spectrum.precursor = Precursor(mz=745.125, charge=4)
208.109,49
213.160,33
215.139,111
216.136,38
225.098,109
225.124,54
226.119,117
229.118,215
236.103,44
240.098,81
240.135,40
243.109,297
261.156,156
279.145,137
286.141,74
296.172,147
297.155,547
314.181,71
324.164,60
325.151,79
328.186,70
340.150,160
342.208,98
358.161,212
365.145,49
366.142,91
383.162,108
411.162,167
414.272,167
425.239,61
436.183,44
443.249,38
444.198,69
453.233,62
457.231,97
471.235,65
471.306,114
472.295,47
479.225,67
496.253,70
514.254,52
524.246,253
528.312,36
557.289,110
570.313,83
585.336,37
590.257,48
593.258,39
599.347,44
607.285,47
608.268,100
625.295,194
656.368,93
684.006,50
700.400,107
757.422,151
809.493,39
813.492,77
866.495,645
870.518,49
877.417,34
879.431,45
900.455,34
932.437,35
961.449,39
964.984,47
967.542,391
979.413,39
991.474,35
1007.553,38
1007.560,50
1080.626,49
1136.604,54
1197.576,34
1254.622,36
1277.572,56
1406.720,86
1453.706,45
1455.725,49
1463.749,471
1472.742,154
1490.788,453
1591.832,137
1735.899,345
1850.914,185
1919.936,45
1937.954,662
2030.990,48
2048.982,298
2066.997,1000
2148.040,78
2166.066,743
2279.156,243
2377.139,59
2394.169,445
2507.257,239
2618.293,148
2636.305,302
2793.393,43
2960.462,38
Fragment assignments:
y4+ 414.272
y5+ 528.312
y6+ 599.347
y7+ 700.400
y8+ 813.492
y9+ 1007.560
y10+ 1136.604
y13+ 1463.749
y14+ 1591.832
y16+ 1735.899
y17+ 1850.914
y18+ 1937.954
y19+ 2066.997
y20+ 2166.066
y21+ 2279.156
y22+ 2394.169
y22++ 1197.576
y23+ 2507.257
y24+ 2636.305
y24+++ 879.431
y27++ 1453.706
b3+ 243.109
y18-H2O+ 1919.936
y19-H2O+ 2048.982
y20-H2O+ 2148.040
y22-NH3+ 2377.139
y24-H2O+ 2618.293
b3-H2O+ 225.098
b4-H2O+ 324.164
b4-NH3+ 325.151
internal LV 213.160
internal LT 215.139
internal SK 216.136
internal VE 229.118
internal GVE 286.141
internal DLV 328.186
internal ELD-H2O 340.150
internal ELD 358.161
internal VELD 457.231
Best match: ANGVELDLVESDGSKPTEEH(+57.02)LTANPLGK 65%; alternatively something else 35%
Measured neutral mass: 2976.471 Da

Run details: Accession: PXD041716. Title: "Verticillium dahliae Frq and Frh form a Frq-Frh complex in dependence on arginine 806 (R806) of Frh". Origin (species): Verticillium dahliae JR2. Experimental condition: strain: JR2; material: mycelium; medium: simulated xylem medium; time: 2 days; extract: GFP pull-down eluate. Enzyme used for proteolysis: trypsin. Data were collected on Q Exactive HF. These are deconvoluted peaks, so an ion of higher charge, the precursor included, can appear at its 1+ m/z.